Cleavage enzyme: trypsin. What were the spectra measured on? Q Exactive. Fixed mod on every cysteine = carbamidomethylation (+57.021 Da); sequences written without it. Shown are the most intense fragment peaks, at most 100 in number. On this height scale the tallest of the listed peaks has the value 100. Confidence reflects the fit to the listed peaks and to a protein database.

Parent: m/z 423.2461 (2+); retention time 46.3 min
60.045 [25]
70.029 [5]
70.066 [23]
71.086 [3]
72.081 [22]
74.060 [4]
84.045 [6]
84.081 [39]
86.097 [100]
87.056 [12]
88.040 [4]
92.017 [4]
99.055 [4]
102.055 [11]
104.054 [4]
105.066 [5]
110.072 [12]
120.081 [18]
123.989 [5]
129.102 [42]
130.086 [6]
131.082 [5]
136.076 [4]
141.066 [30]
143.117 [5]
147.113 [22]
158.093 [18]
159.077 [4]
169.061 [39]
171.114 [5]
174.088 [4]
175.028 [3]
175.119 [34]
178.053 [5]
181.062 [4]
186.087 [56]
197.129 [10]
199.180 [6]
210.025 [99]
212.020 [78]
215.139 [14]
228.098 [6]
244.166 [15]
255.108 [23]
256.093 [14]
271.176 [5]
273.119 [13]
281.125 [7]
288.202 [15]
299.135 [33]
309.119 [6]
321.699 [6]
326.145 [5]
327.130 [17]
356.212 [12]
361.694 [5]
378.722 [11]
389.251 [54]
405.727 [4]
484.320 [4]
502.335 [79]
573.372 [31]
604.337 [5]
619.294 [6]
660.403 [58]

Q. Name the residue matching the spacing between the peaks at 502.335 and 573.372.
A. It works out to 71.037, which fits alanine (A) (residue mass 71.037).

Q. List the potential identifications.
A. ANSALTIR
Conf.: 99%

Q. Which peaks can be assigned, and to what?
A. 60.045 -> immonium S; 74.060 -> immonium T; 86.097 -> immonium L/I; 87.056 -> immonium N; 131.082 -> int. SA-CO; 141.066 -> int. SA-H2O; 158.093 -> a2; 159.077 -> int. SA; 169.061 -> b2-NH3; 175.119 -> y1; 186.087 -> b2; 197.129 -> int. LT-H2O; 215.139 -> int. LT; 255.108 -> b3-H2O; 256.093 -> b3-NH3; 271.176 -> y2-NH3; 273.119 -> b3; 288.202 -> y2; 321.699 -> y6-H2O²⁺; 326.145 -> b4-H2O; 327.130 -> b4-NH3; 378.722 -> y7-H2O²⁺; 389.251 -> y3; 484.320 -> y4-H2O; 502.335 -> y4; 573.372 -> y5; 660.403 -> y6

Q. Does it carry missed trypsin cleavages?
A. Count: 0.

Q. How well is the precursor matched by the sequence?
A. The deviation from the calculated m/z of 423.2456 is +1.2 ppm.